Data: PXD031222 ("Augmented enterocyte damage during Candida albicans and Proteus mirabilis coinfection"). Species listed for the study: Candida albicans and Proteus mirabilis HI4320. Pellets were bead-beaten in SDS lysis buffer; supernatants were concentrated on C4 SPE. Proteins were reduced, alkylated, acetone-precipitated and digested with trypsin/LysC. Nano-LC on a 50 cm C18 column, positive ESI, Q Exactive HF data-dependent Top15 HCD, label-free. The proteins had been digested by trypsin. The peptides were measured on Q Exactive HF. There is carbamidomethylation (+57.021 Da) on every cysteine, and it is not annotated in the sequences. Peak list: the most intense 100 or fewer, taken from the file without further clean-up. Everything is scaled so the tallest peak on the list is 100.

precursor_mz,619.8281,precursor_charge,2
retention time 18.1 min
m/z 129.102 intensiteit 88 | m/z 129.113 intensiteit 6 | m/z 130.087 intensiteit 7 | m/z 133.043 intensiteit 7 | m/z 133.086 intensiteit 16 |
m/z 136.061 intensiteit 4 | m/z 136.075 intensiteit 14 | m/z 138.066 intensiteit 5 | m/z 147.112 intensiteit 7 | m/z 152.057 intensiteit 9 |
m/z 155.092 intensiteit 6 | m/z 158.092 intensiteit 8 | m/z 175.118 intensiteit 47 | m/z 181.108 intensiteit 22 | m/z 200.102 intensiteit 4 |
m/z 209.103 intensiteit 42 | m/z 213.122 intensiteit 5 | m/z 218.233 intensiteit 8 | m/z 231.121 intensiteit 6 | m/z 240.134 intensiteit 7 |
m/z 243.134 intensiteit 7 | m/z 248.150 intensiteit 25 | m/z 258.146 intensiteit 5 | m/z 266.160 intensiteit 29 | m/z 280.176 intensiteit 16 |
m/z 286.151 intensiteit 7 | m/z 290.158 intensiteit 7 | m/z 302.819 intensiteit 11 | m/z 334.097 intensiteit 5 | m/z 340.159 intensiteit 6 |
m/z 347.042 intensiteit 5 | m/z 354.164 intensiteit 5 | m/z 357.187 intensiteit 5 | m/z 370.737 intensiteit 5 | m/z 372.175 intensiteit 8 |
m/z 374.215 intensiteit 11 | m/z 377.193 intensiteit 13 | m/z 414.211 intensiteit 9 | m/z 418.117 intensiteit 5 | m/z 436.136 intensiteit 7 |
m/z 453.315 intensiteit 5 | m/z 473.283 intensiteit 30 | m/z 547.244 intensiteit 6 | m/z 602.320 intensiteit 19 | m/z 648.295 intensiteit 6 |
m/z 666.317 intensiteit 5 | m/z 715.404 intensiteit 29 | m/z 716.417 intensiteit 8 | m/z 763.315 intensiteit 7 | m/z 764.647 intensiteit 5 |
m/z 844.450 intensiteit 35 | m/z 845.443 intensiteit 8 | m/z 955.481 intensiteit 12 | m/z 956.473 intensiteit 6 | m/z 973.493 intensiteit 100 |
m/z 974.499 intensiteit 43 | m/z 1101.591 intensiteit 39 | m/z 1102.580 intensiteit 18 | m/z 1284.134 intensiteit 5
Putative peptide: HKEEIEVAQR (99%)
Error: +0.1 ppm | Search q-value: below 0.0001 | Observed mass: 1237.642 Da | Order taken from the database: A8-Q9
Assigned peaks:
129.113: imm. R
158.092: y1-NH3
175.118: y1
200.102: int AQ
240.134: int KE-H2O
243.134: int EI
248.150: b2-H2O
258.146: int KE
266.160: b2
286.151: y2-NH3
354.164: int EEI-H2O
357.187: y3-NH3
372.175: int EEI
374.215: y3
377.193: b3-H2O
414.211: y7-NH3^2
473.283: y4
602.320: y5
715.404: y6
844.450: y7
955.481: y8-H2O
973.493: y8
974.499: y8 isotope
1101.591: y9